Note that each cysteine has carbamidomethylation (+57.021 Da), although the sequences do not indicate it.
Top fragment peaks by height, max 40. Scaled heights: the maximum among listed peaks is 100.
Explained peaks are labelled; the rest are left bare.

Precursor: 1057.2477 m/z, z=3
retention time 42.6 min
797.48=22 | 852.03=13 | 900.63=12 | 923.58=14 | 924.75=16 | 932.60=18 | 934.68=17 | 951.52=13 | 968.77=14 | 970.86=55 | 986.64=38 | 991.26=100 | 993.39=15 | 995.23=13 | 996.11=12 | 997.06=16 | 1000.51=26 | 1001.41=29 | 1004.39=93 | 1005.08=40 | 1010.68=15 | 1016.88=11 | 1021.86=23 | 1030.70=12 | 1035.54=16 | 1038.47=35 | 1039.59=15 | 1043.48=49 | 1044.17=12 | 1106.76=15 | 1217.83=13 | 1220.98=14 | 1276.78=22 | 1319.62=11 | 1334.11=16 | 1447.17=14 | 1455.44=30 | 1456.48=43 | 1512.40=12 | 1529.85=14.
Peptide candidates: unidentified
Neutral mass: 3168.721 Da

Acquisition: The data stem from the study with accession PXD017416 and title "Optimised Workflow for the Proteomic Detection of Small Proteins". Sample origin: Bacillus subtilis subsp. subtilis str. 168. The sample: strain: 168 trp+; material: cells (intracellular proteins); extract: Lys-C digest; method: LTQ Orbitrap Elite, CID. Fragment ions were generated by CID. Expect fragment mass errors of up to 0.5 m/z.